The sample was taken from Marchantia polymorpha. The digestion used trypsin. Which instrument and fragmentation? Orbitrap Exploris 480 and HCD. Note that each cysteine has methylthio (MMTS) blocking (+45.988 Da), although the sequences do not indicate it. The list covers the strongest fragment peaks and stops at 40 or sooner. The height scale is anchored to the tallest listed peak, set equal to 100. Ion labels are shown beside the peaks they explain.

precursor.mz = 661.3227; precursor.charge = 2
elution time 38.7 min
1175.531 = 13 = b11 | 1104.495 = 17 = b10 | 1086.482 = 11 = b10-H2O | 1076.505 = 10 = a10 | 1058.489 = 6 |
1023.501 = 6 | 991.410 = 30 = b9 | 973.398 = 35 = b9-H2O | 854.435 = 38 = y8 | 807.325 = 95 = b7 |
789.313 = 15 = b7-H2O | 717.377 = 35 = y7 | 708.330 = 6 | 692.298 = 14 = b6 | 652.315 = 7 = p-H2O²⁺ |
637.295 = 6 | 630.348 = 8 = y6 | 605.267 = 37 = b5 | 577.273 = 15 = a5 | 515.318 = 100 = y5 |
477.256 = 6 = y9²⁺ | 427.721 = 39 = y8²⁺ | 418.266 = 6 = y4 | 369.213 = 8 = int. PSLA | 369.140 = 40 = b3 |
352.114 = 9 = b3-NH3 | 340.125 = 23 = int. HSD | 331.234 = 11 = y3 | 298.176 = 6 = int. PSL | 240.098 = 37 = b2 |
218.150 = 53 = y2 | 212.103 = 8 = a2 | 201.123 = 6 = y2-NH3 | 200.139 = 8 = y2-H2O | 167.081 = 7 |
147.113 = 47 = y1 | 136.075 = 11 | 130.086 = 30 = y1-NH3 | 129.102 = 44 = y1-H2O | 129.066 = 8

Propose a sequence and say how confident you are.
[Gln->pyro-Glu]-QQEVHSDPSLAK (confident)